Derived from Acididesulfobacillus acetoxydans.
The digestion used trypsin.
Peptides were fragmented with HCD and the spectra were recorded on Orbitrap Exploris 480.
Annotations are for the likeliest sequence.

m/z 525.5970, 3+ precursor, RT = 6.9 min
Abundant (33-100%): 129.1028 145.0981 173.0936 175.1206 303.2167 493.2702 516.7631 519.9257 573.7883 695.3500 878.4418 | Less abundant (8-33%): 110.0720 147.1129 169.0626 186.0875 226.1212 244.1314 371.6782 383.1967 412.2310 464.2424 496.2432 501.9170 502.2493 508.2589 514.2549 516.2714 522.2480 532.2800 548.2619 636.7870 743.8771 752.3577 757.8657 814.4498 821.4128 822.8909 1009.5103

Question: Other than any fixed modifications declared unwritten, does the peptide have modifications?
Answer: Negative.

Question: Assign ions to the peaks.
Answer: H immonium = 110.07 | b2-NH3 = 169.06 | y1 = 175.12 | b2 = 186.09 | int. DK = 244.13 | y2 = 303.22 | y6++ = 412.23 | y8-H2O++ = 496.24 | y12+++ = 501.92 | y12+++ iso1 = 502.25 | p-NH3+++ = 519.93 | b9++ = 522.25 | y4 = 532.28 | b5-H2O = 548.26 | y9++ = 573.79 | b11++ = 636.79 | y5 = 695.35 | y12++ = 752.36 | y8 = 1009.51

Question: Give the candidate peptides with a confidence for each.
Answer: ANDKHGEKYNDKR
Est. probability: 99%